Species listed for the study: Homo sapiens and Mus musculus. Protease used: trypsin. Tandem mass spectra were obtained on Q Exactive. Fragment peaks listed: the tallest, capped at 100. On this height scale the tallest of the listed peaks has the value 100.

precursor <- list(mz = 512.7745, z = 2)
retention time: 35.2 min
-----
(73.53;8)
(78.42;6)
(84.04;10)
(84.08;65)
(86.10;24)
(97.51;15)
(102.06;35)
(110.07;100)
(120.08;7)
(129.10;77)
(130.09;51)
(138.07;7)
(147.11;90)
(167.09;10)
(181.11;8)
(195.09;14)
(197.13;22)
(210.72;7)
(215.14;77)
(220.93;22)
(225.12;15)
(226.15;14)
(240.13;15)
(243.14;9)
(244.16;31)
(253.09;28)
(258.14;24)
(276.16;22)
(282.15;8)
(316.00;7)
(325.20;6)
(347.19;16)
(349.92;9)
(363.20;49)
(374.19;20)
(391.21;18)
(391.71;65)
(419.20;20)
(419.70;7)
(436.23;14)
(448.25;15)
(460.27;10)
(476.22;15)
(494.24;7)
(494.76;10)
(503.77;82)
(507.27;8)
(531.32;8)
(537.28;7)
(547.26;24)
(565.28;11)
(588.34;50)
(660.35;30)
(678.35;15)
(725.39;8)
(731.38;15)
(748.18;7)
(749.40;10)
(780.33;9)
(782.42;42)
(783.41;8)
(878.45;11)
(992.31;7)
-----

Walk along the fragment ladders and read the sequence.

For precursor m/z 512.7745 and charge 2+: neutral mass 1023.534 Da.

y ladder, read from the C-terminal end, beginning with water plus a proton (19.018):
y1 147.11: +128.09 = K
y2 276.16: +129.05 = E
y3 347.19: +71.03 = A
y4 460.27: +113.08 = L/I
y5 531.32: +71.05 = A
y6 588.34: +57.02 = G
y7 725.39: +137.05 = H
y8 782.42: +57.03 = G
MH+ minus the last y ion: 242.12 = a gap that may be E + L/I, or K + N (this step gives no order)

b series, reading in from the N-terminus, initial value a proton (1.007):
b2 243.14: +242.13 = a gap that may be E + L/I, or K + N (this step gives no order)
b? 494.24: +251.10 = a gap that may be H + N (this step gives no order)
b? 565.28: +71.04 = A
b? 678.35: +113.07 = L/I
b? 749.40: +71.05 = A
b? 878.45: +129.05 = E
From the final b ion to the full peptide (MH+, water subtracted): 128.08 = K

Reading, N- to C-terminus: <gap 242.13>GHGALAEK (unresolved stretches are given as masses). L = Leu or Ile.

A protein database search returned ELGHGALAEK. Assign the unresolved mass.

EL weighs 242.127, for the gap of 242.13.
The peptide's calculated mass is 1023.535 Da.

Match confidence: 99%
Fragment matches: y1 (147.11); y2 (276.16); y3 (347.19); y4 (460.27); y5 (531.32); y6 (588.34); y7 (725.39); y7^2 (363.20); y8 (782.42); y8^2 (391.71); y9^2 (448.25); b2 (243.14); b5 (494.24); b6 (565.28); b7 (678.35); b8 (749.40); b9 (878.45); y1-H2O (129.10); y1-NH3 (130.09); y2-H2O (258.14); b2-H2O (225.12); b3-H2O (282.15); b4-H2O (419.20); b5-H2O (476.22); b6-H2O (547.26); b7-H2O (660.35); b8-H2O (731.38); a1 (102.06); a2 (215.14); a6 (537.28); parent-H2O^2 (503.77); int(GH-CO) (167.09); int(GH) (195.09); imm. E-H2O (84.04); imm. K-NH3 (84.08); imm. L/I (86.10); imm. H (110.07)